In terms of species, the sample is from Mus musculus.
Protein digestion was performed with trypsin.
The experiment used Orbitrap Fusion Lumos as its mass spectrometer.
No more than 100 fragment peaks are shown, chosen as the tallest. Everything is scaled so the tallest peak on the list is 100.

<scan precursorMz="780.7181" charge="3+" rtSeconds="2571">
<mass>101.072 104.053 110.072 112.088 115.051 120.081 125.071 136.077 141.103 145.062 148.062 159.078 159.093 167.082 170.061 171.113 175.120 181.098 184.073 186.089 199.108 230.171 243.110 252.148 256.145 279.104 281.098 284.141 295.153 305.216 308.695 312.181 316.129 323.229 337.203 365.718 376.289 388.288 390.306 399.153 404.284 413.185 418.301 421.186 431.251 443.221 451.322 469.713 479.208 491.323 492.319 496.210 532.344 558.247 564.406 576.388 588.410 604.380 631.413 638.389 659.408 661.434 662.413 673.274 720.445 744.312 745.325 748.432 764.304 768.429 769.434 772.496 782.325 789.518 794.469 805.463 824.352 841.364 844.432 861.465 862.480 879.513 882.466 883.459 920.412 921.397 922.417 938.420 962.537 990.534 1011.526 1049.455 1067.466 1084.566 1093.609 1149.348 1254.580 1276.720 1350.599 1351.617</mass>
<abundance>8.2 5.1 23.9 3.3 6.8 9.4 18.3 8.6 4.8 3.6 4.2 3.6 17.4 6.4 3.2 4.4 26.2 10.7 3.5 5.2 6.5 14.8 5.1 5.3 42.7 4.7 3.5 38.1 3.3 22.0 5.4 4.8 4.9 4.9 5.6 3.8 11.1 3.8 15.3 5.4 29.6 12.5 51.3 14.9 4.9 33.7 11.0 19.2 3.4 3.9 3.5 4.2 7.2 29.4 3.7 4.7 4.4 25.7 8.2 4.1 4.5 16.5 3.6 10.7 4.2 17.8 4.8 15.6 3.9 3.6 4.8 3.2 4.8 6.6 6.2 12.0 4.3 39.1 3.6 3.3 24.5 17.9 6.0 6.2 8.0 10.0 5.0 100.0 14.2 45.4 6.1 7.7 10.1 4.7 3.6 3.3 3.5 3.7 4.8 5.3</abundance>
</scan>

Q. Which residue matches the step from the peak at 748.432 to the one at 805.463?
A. Measured gap 57.031 versus residue mass 57.021: a match to glycine (G).

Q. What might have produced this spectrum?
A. [+304.2071]-LWGSGGQPWEPPADDMHR
Reliability: strong

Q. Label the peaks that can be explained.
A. [(175.120, "y1 +R"), (312.181, "y2 +H"), (443.221, "y3 +M"), (558.247, "y4 +D"), (673.274, "y5 +D"), (744.312, "y6 +A"), (841.364, "y7 +P"), (421.186, "y7++"), (938.420, "y8 +P"), (469.713, "y8++"), (1067.466, "y9 +E"), (1350.599, "y11 +PW"), (418.301, "b1 +[+304.2071]-L"), (604.380, "b2 +W"), (748.432, "b4 +GS"), (805.463, "b5 +G"), (862.480, "b6 +G"), (990.534, "b7 +Q"), (295.153, "y2-NH3"), (920.412, "y8-H2O"), (921.397, "y8-NH3"), (1049.455, "y9-H2O"), (390.306, "a1"), (576.388, "a2"), (720.445, "a4"), (962.537, "a7"), (115.051, "internal GG"), (145.062, "internal GS"), (186.089, "internal GQ"), (243.110, "internal GGQ"), (256.145, "internal PW-CO"), (284.141, "internal PW"), (316.129, "internal WE"), (399.153, "internal PADD"), (413.185, "internal PWE"), (101.072, "immonium Q"), (104.053, "immonium M"), (110.072, "immonium H"), (112.088, "immonium R-NH3"), (159.093, "immonium W"), (305.216, "tag ion")]

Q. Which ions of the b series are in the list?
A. b1, b2, b4, b5, b6 and b7.